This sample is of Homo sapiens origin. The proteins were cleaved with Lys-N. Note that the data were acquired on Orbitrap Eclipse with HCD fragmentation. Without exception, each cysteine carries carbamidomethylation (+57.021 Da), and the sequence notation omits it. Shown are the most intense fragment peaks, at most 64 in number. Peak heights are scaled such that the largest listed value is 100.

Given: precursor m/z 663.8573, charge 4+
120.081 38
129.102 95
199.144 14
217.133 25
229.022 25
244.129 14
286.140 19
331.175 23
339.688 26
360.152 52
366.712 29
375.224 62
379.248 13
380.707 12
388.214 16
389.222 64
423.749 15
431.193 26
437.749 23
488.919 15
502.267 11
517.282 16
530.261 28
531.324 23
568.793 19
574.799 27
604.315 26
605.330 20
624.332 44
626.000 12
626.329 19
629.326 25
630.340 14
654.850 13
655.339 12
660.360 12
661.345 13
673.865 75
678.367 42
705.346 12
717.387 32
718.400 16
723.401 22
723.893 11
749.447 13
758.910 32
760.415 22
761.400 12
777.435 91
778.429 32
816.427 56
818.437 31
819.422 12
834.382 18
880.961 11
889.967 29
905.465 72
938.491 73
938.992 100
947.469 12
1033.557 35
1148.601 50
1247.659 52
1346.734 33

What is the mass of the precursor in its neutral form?
Mass (neutral) 2651.400 Da, computed as (m/z − 1.00728) × 4.

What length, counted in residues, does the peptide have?
The peptide is 25 residues long.

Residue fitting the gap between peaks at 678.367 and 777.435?
The peaks are 99.068 apart, matching valine (V) with residue mass 99.068.

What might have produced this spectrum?
KIHGQNVPFDAVVVDKSTGEGVIRS - 99%

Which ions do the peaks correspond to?
imm(F) = 120.08; int(VV) = 199.14; int(DK) = 244.13; int(DAV) = 286.14; b6-NH3²⁺ = 331.18; b6²⁺ = 339.69; int(PFD) = 360.15; b3 = 379.25; b7-NH3²⁺ = 380.71; b7²⁺ = 389.22; int(PFDA) = 431.19; b8²⁺ = 437.75; y10²⁺ = 517.28; int(PFDAV) = 530.26; y5 = 531.32; b10²⁺ = 568.79; y11²⁺ = 574.80; b11²⁺ = 604.32; y12²⁺ = 624.33; y18³⁺ = 626.00; y18³⁺ isotope = 626.33; int(PFDAVV) = 629.33; y6 = 660.36; b6-NH3 = 661.35; y13²⁺ = 673.87; b6 = 678.37; y7 = 717.39; y14²⁺ = 723.40; y15²⁺ = 758.91; b7-NH3 = 760.42; b7 = 777.44; y16²⁺ = 816.43; y8 = 818.44; y17-H2O²⁺ = 880.96; y17²⁺ = 889.97; y9 = 905.47; y18²⁺ = 938.49; y18²⁺ isotope = 938.99; y10 = 1033.56; y11 = 1148.60; y12 = 1247.66; y13 = 1346.73

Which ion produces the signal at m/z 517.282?
The peak at m/z 517.282 belongs to y10²⁺, i.e. the last 10 residues (KSTGEGVIRS), charge 2+.

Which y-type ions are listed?
y5, y6, y7, y8, y9, y10, y11, y12, y13, y14, y15, y16, y17 and y18.

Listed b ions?
b3, b6, b7, b8, b10 and b11.

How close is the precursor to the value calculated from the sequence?
The calculated m/z is 663.8581, so the error is -1.1 ppm.